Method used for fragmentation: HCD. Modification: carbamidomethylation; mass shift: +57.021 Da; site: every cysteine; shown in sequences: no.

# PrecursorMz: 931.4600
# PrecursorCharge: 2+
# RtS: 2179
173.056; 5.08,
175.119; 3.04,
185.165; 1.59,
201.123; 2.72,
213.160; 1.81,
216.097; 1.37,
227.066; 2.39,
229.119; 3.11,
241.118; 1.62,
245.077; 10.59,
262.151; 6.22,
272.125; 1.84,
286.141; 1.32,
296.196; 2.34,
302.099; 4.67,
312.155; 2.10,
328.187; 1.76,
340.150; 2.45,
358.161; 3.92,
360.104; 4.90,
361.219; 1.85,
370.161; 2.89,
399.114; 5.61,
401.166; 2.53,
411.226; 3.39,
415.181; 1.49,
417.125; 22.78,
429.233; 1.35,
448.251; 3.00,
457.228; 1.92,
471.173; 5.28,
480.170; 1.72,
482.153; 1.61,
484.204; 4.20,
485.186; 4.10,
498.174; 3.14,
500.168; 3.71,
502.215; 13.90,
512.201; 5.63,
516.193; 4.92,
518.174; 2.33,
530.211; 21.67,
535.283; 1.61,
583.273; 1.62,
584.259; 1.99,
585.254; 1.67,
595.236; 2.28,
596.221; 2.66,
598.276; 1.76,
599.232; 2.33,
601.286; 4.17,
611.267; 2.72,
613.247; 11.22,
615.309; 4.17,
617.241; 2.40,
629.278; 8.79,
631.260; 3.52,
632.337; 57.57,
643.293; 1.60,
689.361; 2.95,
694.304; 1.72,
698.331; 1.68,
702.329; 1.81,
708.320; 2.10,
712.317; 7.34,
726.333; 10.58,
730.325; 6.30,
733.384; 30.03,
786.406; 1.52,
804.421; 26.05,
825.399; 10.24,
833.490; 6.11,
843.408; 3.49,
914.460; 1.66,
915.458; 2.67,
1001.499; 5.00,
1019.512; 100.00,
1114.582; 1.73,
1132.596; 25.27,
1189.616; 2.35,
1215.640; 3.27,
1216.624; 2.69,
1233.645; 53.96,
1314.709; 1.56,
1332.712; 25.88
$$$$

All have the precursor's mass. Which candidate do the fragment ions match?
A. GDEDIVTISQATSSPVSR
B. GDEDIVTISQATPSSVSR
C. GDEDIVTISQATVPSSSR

Answer B: GDEDIVTISQATPSSVSR. Matched b and y ions by option: 17 for A, 19 for B and 16 for C.

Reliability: 0.99
Matched peaks: 1019.512: y10, 632.337: y6, 1233.645: y12, 733.384: y7, 804.421: y8, 1332.712: y13, 1132.596: y11, 417.125: b4, 530.211: b5, 502.215: a5, 245.077: int DE, 825.399: b8-H2O, 629.278: b6, 712.317: b7-H2O, 730.325: b7, 262.151: y2, 512.201: b5-H2O, 399.114: b4-H2O, 173.056: b2, 1001.499: y10-H2O, 360.104: int DED, 302.099: b3, 615.309: y6-NH3, 601.286: a6, 358.161: int EDI, 843.408: b8, 1215.640: y12-H2O, 229.119: int DI, 175.119: y1, 448.251: y4, 611.267: b6-H2O, 201.123: int VT, 1216.624: y12-NH3, 915.458: y9-NH3, 340.150: int EDI-H2O, 227.066: int DE-H2O, 457.228: int EDIV, 361.219: y3, 272.125: int PSS, 702.329: a7, 213.160: int IV, 328.187: int DIV, 1114.582: y11-H2O, 535.283: y5, 185.165: int IV-CO, 1314.709: y13-H2O, 786.406: y8-H2O, 216.097: int SQ, 429.233: int DIVT, 286.141: int TPS